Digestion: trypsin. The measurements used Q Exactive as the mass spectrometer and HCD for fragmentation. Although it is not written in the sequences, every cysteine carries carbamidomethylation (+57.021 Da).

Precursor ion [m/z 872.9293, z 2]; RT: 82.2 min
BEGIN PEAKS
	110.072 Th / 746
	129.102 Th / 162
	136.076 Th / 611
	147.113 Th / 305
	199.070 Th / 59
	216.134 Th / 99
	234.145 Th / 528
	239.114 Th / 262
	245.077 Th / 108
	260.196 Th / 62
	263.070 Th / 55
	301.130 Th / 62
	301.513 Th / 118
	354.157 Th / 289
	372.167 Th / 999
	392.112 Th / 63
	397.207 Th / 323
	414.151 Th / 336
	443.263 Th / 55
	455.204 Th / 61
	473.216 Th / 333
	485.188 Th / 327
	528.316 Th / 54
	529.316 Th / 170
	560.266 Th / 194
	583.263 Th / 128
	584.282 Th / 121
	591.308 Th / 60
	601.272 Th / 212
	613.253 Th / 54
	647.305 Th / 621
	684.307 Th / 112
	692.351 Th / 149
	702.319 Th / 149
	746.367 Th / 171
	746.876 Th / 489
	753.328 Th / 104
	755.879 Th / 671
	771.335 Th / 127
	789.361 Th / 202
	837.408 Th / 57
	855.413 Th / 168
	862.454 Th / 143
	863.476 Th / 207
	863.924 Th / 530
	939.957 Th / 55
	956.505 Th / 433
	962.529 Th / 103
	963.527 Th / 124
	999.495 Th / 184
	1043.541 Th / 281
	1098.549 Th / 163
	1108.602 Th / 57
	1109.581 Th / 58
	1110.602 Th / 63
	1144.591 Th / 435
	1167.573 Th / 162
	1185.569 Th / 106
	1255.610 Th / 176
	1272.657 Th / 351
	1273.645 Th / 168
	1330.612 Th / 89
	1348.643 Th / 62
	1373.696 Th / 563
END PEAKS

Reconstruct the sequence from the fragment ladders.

The precursor at m/z 872.9293, charge 2+, has a neutral mass of 1743.844 Da.

The y series is read from the C-terminus and starts from water plus a proton (19.018):
y1 147.113: +128.095 = K
y2 234.145: +87.032 = S
y3 397.207: +163.062 = Y
y4 560.266: +163.059 = Y
y5 647.305: +87.039 = S
y6 746.367: +99.062 = V
y8 956.505: +210.138 = possibly L/I + P
y9 1043.541: +87.036 = S
y10 1144.591: +101.050 = T
y11 1272.657: +128.066 = Q
y12 1373.696: +101.039 = T
From the last y ion to the whole peptide (MH+): 371.16 = a stretch of undetermined residues

b ladder from the N-terminus, baseline proton = 1.007:
b? 372.167: +371.160 = a stretch of undetermined residues
b? 473.216: +101.049 = T
b? 601.272: +128.056 = Q
b? 702.319: +101.047 = T
b? 789.361: +87.042 = S
b? 999.495: +210.134 = possibly L/I + P
b? 1098.549: +99.054 = V
b? 1185.569: +87.020 = S
b? 1348.643: +163.074 = Y
From the last b ion to the whole peptide (MH+ - H2O): 378.20 = a stretch of undetermined residues

These steps get as far as (371.160 Da)TQTS(210.134 Da)VSYYSK, leaving the gaps open.

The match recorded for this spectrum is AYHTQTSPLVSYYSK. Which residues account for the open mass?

371.160 = AYH (calculated 371.159)
210.134 = PL (calculated 210.137)
Calculated mass 1743.847 Da; observed 1743.844 Da.

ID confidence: very strong, 99%
Peaks accounted for:
| m/z | ion |
|---|---|
| 110.072 | imm. H |
| 129.102 | y_1-H2O+ |
| 136.076 | imm. Y |
| 147.113 | y_1+ |
| 216.134 | y_2-H2O+ |
| 234.145 | y_2+ |
| 239.114 | int(HT) |
| 301.130 | int(YH) |
| 354.157 | b_3-H2O+ |
| 372.167 | b_3+ |
| 397.207 | y_3+ |
| 455.204 | b_4-H2O+ |
| 473.216 | b_4+ |
| 560.266 | y_4+ |
| 583.263 | b_5-H2O+ |
| 584.282 | b_11-H2O++ |
| 601.272 | b_5+ |
| 647.305 | y_5+ |
| 684.307 | b_6-H2O+ |
| 702.319 | b_6+ |
| 746.367 | y_6+ |
| 746.876 | y_13-H2O++ |
| 755.879 | y_13++ |
| 771.335 | b_7-H2O+ |
| 789.361 | b_7+ |
| 837.408 | y_14++ |
| 863.924 | precursor-H2O++ |
| 956.505 | y_8+ |
| 999.495 | b_9+ |
| 1043.541 | y_9+ |
| 1098.549 | b_10+ |
| 1144.591 | y_10+ |
| 1167.573 | b_11-H2O+ |
| 1185.569 | b_11+ |
| 1255.610 | y_11-NH3+ |
| 1272.657 | y_11+ |
| 1348.643 | b_12+ |
| 1373.696 | y_12+ |